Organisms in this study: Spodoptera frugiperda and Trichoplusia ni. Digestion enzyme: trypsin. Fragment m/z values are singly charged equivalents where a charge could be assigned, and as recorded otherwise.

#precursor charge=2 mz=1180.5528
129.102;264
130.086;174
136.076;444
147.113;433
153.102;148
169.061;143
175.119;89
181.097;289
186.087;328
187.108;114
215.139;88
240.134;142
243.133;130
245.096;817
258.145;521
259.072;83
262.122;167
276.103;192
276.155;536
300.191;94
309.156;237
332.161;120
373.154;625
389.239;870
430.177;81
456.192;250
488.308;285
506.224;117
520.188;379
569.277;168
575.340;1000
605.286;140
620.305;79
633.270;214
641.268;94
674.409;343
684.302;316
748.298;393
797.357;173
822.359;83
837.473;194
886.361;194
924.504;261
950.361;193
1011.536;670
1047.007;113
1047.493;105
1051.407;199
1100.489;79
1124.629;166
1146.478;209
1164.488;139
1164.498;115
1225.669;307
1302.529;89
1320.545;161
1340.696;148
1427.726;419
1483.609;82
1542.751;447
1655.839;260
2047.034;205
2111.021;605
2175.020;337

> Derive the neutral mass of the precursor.
M = (m/z − 1.00728) × 2 = 2359.091 Da.

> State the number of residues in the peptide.
21 residues.

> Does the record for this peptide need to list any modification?
Yes, the peptide is modified: oxidation on M4 and oxidation on M6.

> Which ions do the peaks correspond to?
575.34  y5+
389.24  y3+
245.10  internal PM(+15.99)
1011.54  y9+
373.15  internal QPM(+15.99)
2111.02  y19-CH4SO+
276.16  y2+
258.15  y2-H2O+
1542.75  y14+
136.08  imm Y
147.11  y1+
1427.73  y13+
748.30  internal PM(+15.99)QM(+15.99)LD
520.19  internal PM(+15.99)QM(+15.99)
674.41  y6+
2175.02  y19+
186.09  b2+
1225.67  y11+
488.31  y4+
129.10  y1-H2O+
924.50  y8+
1655.84  y15+
633.27  internal PM(+15.99)QM(+15.99)L
837.47  y7+
276.10  internal M(+15.99)Q
130.09  y1-NH3+
1124.63  y10+
1340.70  y12+
169.06  b2-NH3+
243.13  internal IE
187.11  internal VS
300.19  internal SVI
641.27  b6-CH4SO+
215.14  internal TI
430.18  b4+

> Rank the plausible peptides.
* GQPM(+15.99)QM(+15.99)LDSDTISSYVSVIEK	0.99

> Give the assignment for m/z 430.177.
That peak, m/z 430.177, is b4+: the first 4 residues (GQPM), charge 1+.

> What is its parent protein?
Proteasome subunit alpha type (LOC118273101, A0A2H1WH41, Spodoptera frugiperda), residues 216 to 236.

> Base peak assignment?
The peak at m/z 575.340 belongs to y5+, i.e. the last 5 residues (SVIEK), charge 1+.